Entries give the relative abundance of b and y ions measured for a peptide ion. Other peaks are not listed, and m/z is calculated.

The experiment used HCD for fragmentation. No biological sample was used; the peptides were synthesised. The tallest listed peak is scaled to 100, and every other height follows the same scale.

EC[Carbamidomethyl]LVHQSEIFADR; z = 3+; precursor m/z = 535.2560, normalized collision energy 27
175.1190	10	y1
254.6293	16	y4^2+
290.0805	8	b2
290.1459	5	y2
311.1714	7	y5^2+
361.1830	39	y3
403.1646	1	b3
427.6949	2	b7^2+
492.2162	4	b8^2+
508.2514	100	y4
551.7675	45	y9^2+
601.3016	16	y10^2+
621.3355	40	y5
639.2919	3	b5
657.8437	36	y11^2+
737.8590	10	y12^2+
750.3781	11	y6
767.3505	1	b6
837.4101	16	y7
854.3825	2	b7
983.4251	8	b8
1096.5092	3	b9
1102.5276	2	y9

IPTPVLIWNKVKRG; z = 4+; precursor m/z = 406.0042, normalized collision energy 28
211.1441	7	b2
312.1918	11	b3
334.2065	7	y8^3+
351.2245	15	y6^2+
409.2445	6	b4
437.2750	25	y11^3+
444.2641	100	y7^2+
459.3038	14	y4
470.9575	4	y12^3+
500.8062	83	y8^2+
503.3084	16	y13^3+
508.3130	48	b5
557.3482	55	y9^2+
587.3987	11	y5
606.8824	9	y10^2+
621.3970	15	b6
655.4088	88	y11^2+
701.4417	18	y6
705.9326	9	y12^2+
887.5210	20	y7
1000.6050	5	y8

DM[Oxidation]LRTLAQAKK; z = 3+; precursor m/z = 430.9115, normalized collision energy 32
147.1128	69	y1
173.6261	3	y3^2+
237.6554	4	y4^2+
263.0696	24	b2
266.6310	10	b4^2+
273.1739	13	y5^2+
275.2078	32	y2
317.1549	12	b5^2+
329.7159	3	y6^2+
346.2449	44	y3
373.6969	3	b6^2+
458.2903	25	y8^2+
474.3035	35	y4
514.8324	100	y9^2+
532.2548	16	b4
545.3406	74	y5
588.3501	9	y10^2+
633.3025	44	b5
658.4246	11	y6
746.3865	26	b6
759.4723	5	y7
817.4236	15	b7
945.4822	3	b8

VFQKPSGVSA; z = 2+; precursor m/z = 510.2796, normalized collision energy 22
177.0870	90	y2
247.1441	63	b2
333.1768	1	y4
372.7056	1	b7^2+
375.2027	22	b3
387.2112	13	y8^2+
420.2089	1	y5
422.2398	10	b8^2+
460.7455	34	y9^2+
465.7558	36	b9^2+
503.2976	4	b4
517.2617	19	y6
600.3504	1	b5
645.3566	38	y7
687.3824	2	b6
744.4039	10	b7
773.4152	100	y8
843.4723	84	b8
920.4836	15	y9
930.5043	6	b9

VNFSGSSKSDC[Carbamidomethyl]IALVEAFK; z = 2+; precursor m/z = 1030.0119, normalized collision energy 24
147.1128	23	y1
214.1186	19	b2
294.1812	41	y2
365.2183	38	y3
494.2609	63	y4
593.3293	35	y5
677.3088	31	b13^2+
679.3046	11	b7
706.4134	18	y6
733.8508	26	b14^2+
777.4505	40	y7
783.3851	12	b15^2+
807.3995	20	b8
847.9064	23	b16^2+
849.9220	37	y16^2+
883.4249	27	b17^2+
923.4562	100	y17^2+
980.4777	28	y18^2+
1009.4585	19	b10
1050.5652	23	y9
1252.6241	55	y11
1353.6104	14	b13
1380.7191	15	y12
1466.6945	24	b14
1467.7512	28	y13
1565.7628	17	b15
1611.8047	13	y15
1694.8054	20	b16
1698.8367	10	y16

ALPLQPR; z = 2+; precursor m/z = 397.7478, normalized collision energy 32
175.1190	8	y1
185.1284	10	b2
257.1608	1	y4^2+
272.1717	23	y2
282.1812	1	b3
305.6872	47	y5^2+
362.2292	1	y6^2+
400.2303	47	y3
513.3143	64	y4
610.3671	100	y5
723.4512	1	y6